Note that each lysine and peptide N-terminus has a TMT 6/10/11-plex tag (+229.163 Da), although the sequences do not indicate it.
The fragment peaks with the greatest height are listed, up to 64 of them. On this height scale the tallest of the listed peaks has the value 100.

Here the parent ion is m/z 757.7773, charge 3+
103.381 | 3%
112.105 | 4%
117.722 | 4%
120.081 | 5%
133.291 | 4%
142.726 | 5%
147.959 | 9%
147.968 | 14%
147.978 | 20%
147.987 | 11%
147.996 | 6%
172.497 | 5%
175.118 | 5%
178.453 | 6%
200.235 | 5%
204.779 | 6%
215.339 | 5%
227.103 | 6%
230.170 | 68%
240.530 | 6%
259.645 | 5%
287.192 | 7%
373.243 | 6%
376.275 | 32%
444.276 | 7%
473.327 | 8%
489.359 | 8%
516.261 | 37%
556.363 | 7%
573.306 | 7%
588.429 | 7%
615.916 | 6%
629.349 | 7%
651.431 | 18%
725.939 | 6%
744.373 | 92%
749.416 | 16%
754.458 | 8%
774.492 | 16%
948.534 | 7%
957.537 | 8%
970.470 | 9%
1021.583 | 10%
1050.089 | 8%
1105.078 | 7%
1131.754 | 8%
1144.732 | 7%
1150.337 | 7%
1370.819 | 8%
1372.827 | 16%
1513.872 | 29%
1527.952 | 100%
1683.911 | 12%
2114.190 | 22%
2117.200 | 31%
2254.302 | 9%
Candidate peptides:
1) GNDIDPEAVKGEVLK, near certain
Formula: C92[13C]12H174N21[15N]3O31
Theoretical neutral mass: 2270.3090 Da
Mass error: +0.5 ppm
Bonds covered: 11 of 14
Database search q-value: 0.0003
Residues the ladder does not order: N2-D3, P6-E7, G11-E12
Fragment annotation:
103.381 | 3% <?>
112.105 | 4% <?>
117.722 | 4% <?>
120.081 | 5% <?>
133.291 | 4% <?>
142.726 | 5% <?>
147.959 | 9% <?>
147.968 | 14% <?>
147.978 | 20% <?>
147.987 | 11% <?>
147.996 | 6% <?>
172.497 | 5% <?>
175.118 | 5% <?>
178.453 | 6% <?>
200.235 | 5% <?>
204.779 | 6% <?>
215.339 | 5% <?>
227.103 | 6% <internal PE>
230.170 | 68% <intact tag>
240.530 | 6% <?>
259.645 | 5% <?>
287.192 | 7% <b1>
373.243 | 6% <a2>
376.275 | 32% <y1>
444.276 | 7% <?>
473.327 | 8% <?>
489.359 | 8% <y2>
516.261 | 37% <b3>
556.363 | 7% <?>
573.306 | 7% <?>
588.429 | 7% <y3>
615.916 | 6% <y7++>
629.349 | 7% <b4>
651.431 | 18% <y8++>
725.939 | 6% <?>
744.373 | 92% <b5>
749.416 | 16% <b10++>
754.458 | 8% <?>
774.492 | 16% <y5>
948.534 | 7% <b14++>
957.537 | 8% <?>
970.470 | 9% <b7>
1021.583 | 10% <?>
1050.089 | 8% <?>
1105.078 | 7% <?>
1131.754 | 8% <y6>
1144.732 | 7% <?>
1150.337 | 7% <?>
1370.819 | 8% <?>
1372.827 | 16% <?>
1513.872 | 29% <?>
1527.952 | 100% <y10>
1683.911 | 12% <b12>
2114.190 | 22% <?>
2117.200 | 31% <?>
2254.302 | 9% <?>

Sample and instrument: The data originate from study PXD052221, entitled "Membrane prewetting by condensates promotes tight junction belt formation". Sample species: Canis lupus familiaris. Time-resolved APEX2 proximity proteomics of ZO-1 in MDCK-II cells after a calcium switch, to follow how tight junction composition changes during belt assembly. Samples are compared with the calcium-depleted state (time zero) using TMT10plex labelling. Conditions of this sample: strain: MDCK-II. Proteins were subjected to digestion with trypsin. Recorded on Orbitrap Fusion Lumos.